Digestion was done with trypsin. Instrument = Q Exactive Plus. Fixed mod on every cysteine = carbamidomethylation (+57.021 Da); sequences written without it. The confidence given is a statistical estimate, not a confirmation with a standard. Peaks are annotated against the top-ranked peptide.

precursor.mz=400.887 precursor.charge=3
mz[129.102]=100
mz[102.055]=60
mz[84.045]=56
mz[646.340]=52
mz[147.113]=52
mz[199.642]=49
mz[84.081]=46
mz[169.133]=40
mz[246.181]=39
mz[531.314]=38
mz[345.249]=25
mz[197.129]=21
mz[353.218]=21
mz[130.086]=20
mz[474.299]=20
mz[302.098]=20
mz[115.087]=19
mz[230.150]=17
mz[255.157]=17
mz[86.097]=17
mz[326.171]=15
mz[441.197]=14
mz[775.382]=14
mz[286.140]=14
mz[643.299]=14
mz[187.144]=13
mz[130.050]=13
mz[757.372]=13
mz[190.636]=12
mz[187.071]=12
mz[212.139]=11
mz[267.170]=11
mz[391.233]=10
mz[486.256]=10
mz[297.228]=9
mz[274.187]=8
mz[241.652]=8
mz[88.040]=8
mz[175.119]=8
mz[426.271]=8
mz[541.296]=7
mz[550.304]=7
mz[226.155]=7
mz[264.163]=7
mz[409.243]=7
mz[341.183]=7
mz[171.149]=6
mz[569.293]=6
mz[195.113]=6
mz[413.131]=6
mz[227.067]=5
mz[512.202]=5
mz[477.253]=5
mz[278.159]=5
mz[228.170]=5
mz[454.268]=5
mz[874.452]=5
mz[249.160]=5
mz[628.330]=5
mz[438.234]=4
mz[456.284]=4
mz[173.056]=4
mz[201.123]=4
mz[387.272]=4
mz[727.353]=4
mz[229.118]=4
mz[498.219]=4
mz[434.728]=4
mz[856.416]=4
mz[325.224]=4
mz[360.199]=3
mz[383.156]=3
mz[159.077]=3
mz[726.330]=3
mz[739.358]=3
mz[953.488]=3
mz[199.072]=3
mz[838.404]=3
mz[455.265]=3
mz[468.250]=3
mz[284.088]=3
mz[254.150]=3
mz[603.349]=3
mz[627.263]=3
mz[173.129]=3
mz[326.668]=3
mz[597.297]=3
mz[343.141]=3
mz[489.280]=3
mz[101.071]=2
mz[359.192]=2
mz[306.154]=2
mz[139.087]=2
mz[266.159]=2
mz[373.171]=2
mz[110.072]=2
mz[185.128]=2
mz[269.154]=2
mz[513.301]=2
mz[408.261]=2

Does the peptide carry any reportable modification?
No, nothing to report.

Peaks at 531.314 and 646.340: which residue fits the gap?
The residue mass of aspartate (D) is 115.027, which matches the gap of 115.026.

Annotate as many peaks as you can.
84.045  imm. E-H2O
84.081  imm. K-NH3
88.040  imm. D
102.055  imm. E
129.102  y1-H2O
130.086  y1-NH3
147.113  y1
173.129  y3++
212.139  b2-H2O
228.170  y2-H2O
230.150  b2
246.181  y2
266.159  y5++
269.154  b5-H2O++
278.159  b5++
284.088  internal EDG-H2O
286.140  internal GEV
302.098  internal EDG
325.224  internal KPV
326.171  internal PVE
326.668  b6-H2O++
345.249  y3
408.261  b4-H2O
409.243  b4-NH3
426.271  b4
441.197  internal PVED
454.268  internal KPVE
456.284  y4-H2O
477.253  y9-H2O++
486.256  y9++
498.219  internal PVEDG
513.301  y5-H2O
531.314  y5
541.296  y10-H2O++
550.304  y10++
627.263  internal PVEDGE
628.330  y6-H2O
646.340  y6
757.372  y7-H2O
775.382  y7
874.452  y8
953.488  y9-H2O

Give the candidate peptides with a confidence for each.
TKPVEDGEVVK (confident)

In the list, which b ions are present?
b2, b4 and b5.

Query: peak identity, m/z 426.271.
The signal at m/z 426.271 corresponds to b4, namely the first 4 residues (TKPV), charge 1+.

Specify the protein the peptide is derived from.
SRP54-type proteins GTP-binding domain-containing protein (NEZAVI_LOCUS11677, A0A9P0HJP5), residues 243 to 253.

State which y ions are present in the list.
y1, y2, y3, y5, y6, y7, y8, y9 and y10.